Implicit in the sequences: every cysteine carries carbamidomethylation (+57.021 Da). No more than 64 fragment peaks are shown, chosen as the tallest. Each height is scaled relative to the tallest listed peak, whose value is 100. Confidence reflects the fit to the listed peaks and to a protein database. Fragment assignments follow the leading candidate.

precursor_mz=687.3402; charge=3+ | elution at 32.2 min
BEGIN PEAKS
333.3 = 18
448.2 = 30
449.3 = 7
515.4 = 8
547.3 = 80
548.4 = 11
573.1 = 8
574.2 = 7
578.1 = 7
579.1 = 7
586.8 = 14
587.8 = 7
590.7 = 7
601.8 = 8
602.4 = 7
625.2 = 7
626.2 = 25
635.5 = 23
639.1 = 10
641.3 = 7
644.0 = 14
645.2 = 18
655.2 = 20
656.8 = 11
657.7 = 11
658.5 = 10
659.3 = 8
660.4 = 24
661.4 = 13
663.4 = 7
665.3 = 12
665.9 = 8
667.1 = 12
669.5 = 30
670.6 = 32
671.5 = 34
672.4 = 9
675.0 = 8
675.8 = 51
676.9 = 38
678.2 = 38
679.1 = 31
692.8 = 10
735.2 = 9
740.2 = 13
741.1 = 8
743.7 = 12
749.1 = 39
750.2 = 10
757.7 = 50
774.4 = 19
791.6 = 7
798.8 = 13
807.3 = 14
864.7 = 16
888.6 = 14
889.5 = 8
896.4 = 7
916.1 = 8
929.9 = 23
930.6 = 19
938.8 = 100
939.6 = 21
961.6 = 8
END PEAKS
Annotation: 333.3 y3; 448.2 y4; 547.3 y5; 660.4 y6; 774.4 y7; 888.6 y8; 938.8 y16++; 896.4 b8; 586.8 b10++; 644.0 b11++; 757.7 b13++; 807.3 b14++; 864.7 b15++; 449.3 y4 isotope; 548.4 y5 isotope; 661.4 y6 isotope; 889.5 y8 isotope
Shortlist:
* SPPNDKEQYLNNLVDTGR	very strong, 99%
Modifications: none
Chemical formula: C87H138N26O32
Calculated mass: 2058.9970 Da
Error: +0.8 ppm
Explained intensity: 38%
Cleavages seen: 8 of 17
Source protein: RNA helicase (Tb04.2H8.840, Q583X9)
Location: 1386-1403
Species: Trypanosoma brucei
Neutral mass: 2058.999 Da
Order not shown by the fragments: S1-P2, P3-Q8, Y9-L10, T16-R18

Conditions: The sample was taken from Trypanosoma brucei brucei TREU927. Reduction (TCEP), alkylation (iodoacetamide), Lys-C and trypsin digestion, Sep-Pak tC18 cleanup; LC-MS/MS on LTQ Orbitrap Elite, 120,000 resolution MS1, ion trap fragmentation. Conditions of this sample: strain: TREU927; material: affinity-purified mitoribosomal small subunit assembly intermediate. Proteolysis was carried out with trypsin. Analysis was carried out on LTQ Orbitrap Elite. Fragments were measured at unit resolution, so match them within 0.5 m/z.